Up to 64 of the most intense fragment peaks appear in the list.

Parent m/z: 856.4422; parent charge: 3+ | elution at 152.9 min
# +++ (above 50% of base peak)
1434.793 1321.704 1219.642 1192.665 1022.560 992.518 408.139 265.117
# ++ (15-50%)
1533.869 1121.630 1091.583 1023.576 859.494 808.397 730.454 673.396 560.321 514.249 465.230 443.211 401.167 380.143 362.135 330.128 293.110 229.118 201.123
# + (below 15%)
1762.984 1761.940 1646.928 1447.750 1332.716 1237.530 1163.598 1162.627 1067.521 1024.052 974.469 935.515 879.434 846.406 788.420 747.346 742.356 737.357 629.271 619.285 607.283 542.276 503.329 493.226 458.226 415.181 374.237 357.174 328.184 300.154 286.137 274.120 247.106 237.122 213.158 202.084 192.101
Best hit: YEDLADVDLVIEAVYENLSLKR - 99%
Modified residues: none; Molecular formula: C115H183N27O39; Monoisotopic mass: 2566.3166 Da; Error: -4.6 ppm; Bond coverage: 13 of 21; Protein: Peroxisomal bifunctional enzyme (MEDL_8554, A0A8S3QAR5); Location: 368-389
Annotation:
ion	m/z
int LS	201.123
int LV	213.158
int DL	229.118
a2	265.117
int ADV	286.137
b2	293.110
int DLA	300.154
int VDL	328.184
int DVD	330.128
int ENL	357.174
a3	380.143
int ADVD	401.167
b3	408.139
int DLAD	415.181
int DVDL	443.211
y4	503.329
y6	730.454
y7	859.494
y8	1022.560
y18++	1024.052
y9	1121.630
y10	1192.665
y11	1321.704
y12	1434.793
y13	1533.869
y14	1646.928
Looks chimeric with: YTDIGAVGFDLWQVK, 2+, precursor 856.44. Ions: y3 374.237, b4 493.226, y4 560.321, y5 673.396, y8 992.518, y9 1091.583, y10 1162.627, y11 1219.642, y13 1447.750

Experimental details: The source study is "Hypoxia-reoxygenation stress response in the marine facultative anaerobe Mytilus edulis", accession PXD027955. Biological source: Mytilus edulis. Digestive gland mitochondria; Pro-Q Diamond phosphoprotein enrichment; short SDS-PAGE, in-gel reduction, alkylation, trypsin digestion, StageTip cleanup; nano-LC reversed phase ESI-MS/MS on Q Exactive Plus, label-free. Recorded for this sample: material: digestive gland mitochondria; extract: phosphoprotein enrichment; treatment: hypoxia-reoxygenation (10 min anoxia, 15 min reoxygenation). The digesting enzyme was trypsin.